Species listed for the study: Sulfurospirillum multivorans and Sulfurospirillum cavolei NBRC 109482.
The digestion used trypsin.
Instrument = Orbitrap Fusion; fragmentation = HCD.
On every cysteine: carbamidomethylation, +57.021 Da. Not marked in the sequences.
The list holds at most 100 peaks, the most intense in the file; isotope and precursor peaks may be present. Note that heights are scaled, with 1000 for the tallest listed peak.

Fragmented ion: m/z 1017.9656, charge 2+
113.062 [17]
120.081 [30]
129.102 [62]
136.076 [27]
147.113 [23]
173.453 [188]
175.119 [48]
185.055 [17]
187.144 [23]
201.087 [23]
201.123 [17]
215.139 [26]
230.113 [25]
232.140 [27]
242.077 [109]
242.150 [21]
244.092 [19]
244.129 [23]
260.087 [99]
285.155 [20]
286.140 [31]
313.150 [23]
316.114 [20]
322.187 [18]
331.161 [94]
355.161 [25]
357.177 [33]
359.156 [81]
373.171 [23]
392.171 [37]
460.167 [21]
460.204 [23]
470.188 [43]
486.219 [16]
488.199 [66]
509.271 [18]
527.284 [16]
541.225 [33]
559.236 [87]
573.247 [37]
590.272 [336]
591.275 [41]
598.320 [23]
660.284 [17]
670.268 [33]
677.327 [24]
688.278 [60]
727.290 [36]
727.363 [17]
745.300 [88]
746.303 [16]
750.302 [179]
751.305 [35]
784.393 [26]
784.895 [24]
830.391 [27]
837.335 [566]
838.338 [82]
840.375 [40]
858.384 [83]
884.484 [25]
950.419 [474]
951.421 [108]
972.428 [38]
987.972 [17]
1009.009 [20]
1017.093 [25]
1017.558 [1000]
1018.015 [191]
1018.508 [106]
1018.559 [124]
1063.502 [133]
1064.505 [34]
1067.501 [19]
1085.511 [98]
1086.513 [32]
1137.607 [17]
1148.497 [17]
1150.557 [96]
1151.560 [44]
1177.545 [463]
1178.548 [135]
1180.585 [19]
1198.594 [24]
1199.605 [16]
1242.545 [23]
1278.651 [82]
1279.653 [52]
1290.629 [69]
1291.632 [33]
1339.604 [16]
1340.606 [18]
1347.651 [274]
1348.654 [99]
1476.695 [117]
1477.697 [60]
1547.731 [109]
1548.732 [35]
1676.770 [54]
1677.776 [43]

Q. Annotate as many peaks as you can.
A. 175.119 is y1 +R; 232.140 is y2 +G; 392.171 is y3 +C; 590.272 is y5 +PT; 750.302 is y6 +C; 837.335 is y7 +S; 950.419 is y8 +I; 1063.502 is y9 +I; 1177.545 is y10 +N; 1290.629 is y11 +I; 1347.651 is y12 +G; 1476.695 is y13 +E; 1547.731 is y14 +A; 1676.770 is y15 +E; 260.087 is b3 +DSG; 359.156 is b4 +V; 488.199 is b5 +E; 559.236 is b6 +A; 688.278 is b7 +E; 745.300 is b8 +G; 858.384 is b9 +I; 972.428 is b10 +N; 1085.511 is b11 +I; 1198.594 is b12 +I; 573.247 is y5-NH3; 185.055 is b2-H2O; 242.077 is b3-H2O; 470.188 is b5-H2O; 541.225 is b6-H2O; 670.268 is b7-H2O; 727.290 is b8-H2O; 840.375 is b9-H2O; 1067.501 is b11-H2O; 1180.585 is b12-H2O; 331.161 is a4; 460.204 is a5; 660.284 is a7; 830.391 is a9; 201.087 is internal-EA; 201.123 is internal-IS; 244.129 is internal-SGV; 285.155 is internal-GIN; 286.140 is internal-GVE; 357.177 is internal-GVEA; 373.171 is internal-SGVE; 591.275 is y5 isotope; 746.303 is b8 isotope; 751.305 is y6 isotope; 838.338 is y7 isotope; 951.421 is y8 isotope; 1064.505 is y9 isotope; 1086.513 is b11 isotope; 1178.548 is y10 isotope; 1199.605 is b12 isotope; 1291.632 is y11 isotope; 1348.654 is y12 isotope; 1477.697 is y13 isotope; 1548.732 is y14 isotope; 1677.776 is y15 isotope

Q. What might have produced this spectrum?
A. DSGVEAEGINIISCPTCGR, probability 99%

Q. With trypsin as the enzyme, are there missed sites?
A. No, none.

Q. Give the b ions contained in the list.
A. b3, b4, b5, b6, b7, b8, b9, b10, b11 and b12.